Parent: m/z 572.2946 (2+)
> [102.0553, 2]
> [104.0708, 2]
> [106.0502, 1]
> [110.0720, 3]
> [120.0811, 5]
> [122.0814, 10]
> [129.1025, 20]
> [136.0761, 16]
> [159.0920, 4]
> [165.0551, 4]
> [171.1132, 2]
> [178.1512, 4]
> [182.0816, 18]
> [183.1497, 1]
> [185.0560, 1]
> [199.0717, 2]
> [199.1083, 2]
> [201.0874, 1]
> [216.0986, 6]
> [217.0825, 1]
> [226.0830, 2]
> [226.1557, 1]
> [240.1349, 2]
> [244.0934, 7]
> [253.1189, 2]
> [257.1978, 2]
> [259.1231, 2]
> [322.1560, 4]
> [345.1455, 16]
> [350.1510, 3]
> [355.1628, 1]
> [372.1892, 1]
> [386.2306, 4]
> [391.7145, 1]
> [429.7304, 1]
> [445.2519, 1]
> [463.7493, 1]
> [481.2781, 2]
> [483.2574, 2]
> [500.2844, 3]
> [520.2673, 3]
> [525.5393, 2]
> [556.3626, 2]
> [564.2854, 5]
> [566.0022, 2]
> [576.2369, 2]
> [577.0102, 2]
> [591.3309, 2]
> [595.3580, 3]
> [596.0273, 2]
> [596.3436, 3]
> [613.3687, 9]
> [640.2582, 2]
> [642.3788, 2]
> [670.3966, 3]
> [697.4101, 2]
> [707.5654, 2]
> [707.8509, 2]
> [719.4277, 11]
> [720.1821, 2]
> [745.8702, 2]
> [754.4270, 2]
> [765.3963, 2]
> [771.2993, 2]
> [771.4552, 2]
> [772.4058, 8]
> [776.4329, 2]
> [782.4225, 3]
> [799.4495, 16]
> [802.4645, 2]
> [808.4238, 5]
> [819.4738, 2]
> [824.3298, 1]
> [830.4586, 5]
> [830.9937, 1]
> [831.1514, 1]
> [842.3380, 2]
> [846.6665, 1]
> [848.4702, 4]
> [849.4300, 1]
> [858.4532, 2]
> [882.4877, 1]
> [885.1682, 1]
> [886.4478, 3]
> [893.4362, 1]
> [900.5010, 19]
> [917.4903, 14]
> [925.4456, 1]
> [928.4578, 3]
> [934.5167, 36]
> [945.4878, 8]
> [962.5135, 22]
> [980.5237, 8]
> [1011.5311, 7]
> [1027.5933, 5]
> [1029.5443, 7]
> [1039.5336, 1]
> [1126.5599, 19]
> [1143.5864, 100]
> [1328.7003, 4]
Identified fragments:
ion	m/z
E immonium	102.0553
Y immonium	136.0761
W immonium	159.0920
y1	182.0816
a2	216.0986
b2-18	226.0830
b2	244.0934
y2	345.1455
b3-17	355.1628
b3	372.1892
b6-17(2+)	391.7145
b4-17	483.2574
b4	500.2844
int(KKIW)	556.3626
int(KIWY)	591.3309
b5-18	595.3580
b5-17	596.3436
b5	613.3687
a6	771.4552
y5	772.4058
b6-17	782.4225
b6	799.4495
y6	900.5010
a7	934.5167
b7-17	945.4878
b7	962.5135
y7-18	1011.5311
y7	1029.5443
parent	1143.5864
Best candidate: NEKKIWYY - 0.99
Mods: none
Formula: C56H78N12O14
Calculated monoisotopic mass: 1142.5760 Da
Error: -1.2 ppm
Share of listed intensity explained: 59%
Bond coverage: 7 of 7
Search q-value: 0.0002
Source protein: Nucleosome-remodeling factor subunit BPTF (BPTF, Q12830)
Position in protein: 487-494
Residues whose order the peaks leave open: none

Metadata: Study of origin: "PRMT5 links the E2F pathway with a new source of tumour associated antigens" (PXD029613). This one is from Homo sapiens. The sample: strain: HCT116; material: colon cancer cells. These are peptides measured without any protease digest. Mass spectrometer: Orbitrap Fusion Lumos.